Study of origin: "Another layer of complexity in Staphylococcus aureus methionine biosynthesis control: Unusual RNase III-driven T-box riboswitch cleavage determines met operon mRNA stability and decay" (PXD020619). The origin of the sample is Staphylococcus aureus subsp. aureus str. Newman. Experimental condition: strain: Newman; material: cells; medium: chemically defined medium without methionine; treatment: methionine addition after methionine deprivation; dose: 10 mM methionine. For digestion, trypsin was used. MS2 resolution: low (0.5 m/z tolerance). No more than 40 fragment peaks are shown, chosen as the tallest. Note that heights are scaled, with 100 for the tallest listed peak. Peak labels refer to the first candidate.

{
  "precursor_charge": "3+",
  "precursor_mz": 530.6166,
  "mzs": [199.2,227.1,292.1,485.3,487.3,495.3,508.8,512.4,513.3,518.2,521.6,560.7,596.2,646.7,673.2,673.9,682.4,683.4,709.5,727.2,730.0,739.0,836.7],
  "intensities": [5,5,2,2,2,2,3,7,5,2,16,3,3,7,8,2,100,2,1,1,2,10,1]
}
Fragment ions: {"y10++": 560.7, "y11++": 596.2, "y12++": 646.7, "y13++": 682.4, "y14++": 739.0, "b2": 227.1, "y13-H2O++": 673.2, "a2": 199.2}
Best hit: LLATAGEEK[Label:13C(6)15N(2)]EQEGAK[Label:13C(6)15N(2)], 0.90
Modifications: a heavy SILAC label on K9 and a heavy SILAC label on K15
Calculated mass: 1588.8279 Da
Mass error: +0.0 ppm
Cleavages seen: 5 of 14
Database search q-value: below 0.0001
Protein: Probable succinyl-diaminopimelate desuccinylase (dapE, Q931I4)
Position in protein: 133-147
Measured neutral mass: 1588.828 Da
Order not shown by the fragments: G6-K15